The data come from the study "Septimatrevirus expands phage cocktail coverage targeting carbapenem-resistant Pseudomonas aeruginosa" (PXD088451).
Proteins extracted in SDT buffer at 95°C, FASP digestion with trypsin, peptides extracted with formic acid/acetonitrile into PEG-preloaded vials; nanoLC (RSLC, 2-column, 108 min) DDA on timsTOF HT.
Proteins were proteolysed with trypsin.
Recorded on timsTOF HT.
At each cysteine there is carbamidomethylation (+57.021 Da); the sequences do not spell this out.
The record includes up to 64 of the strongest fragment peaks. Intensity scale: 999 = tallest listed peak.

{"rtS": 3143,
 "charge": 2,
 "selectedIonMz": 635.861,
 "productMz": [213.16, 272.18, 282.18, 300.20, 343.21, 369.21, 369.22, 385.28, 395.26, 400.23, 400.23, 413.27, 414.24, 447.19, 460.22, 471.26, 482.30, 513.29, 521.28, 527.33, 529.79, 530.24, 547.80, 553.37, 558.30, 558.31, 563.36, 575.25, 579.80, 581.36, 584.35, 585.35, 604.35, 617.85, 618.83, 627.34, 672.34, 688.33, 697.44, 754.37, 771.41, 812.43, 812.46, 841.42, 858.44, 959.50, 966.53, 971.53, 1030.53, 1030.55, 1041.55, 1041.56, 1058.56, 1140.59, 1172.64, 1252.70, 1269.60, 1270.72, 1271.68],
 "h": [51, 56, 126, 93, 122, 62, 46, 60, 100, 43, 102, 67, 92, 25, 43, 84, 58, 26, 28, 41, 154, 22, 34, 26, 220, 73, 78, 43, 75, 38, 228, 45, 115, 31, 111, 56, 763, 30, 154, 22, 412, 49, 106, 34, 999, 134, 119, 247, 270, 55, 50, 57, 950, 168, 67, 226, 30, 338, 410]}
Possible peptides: {"LVSLSVNSAGAPR": 0.99}
Mods: none; Calculated monoisotopic mass: 1269.7041 Da; Intensity explained: 64%; Bond coverage: 10 of 12; Measured neutral mass: 1269.707 Da; Stretches of unproven order: L1-V2, P12-R13
Peaks accounted for:
| m/z | ion |
|---|---|
| 213.16 | b2 |
| 272.18 | y2 |
| 282.18 | b3-H2O |
| 300.20 | b3 |
| 343.21 | y3 |
| 385.28 | a4 |
| 395.26 | b4-H2O |
| 400.23 | y4 |
| 413.27 | b4 |
| 471.26 | y5 |
| 482.30 | b5-H2O |
| 521.28 | y11-NH3++ |
| 529.79 | y11++ |
| 558.30 | y6 |
| 581.36 | b6-H2O |
| 627.34 | parent-NH3++ |
| 672.34 | y7 |
| 754.37 | y8-NH3 |
| 771.41 | y8 |
| 841.42 | y9-NH3 |
| 858.44 | y9 |
| 971.53 | y10 |
| 1058.56 | y11 |
| 1140.59 | y12-NH3 |
| 1270.72 | parent |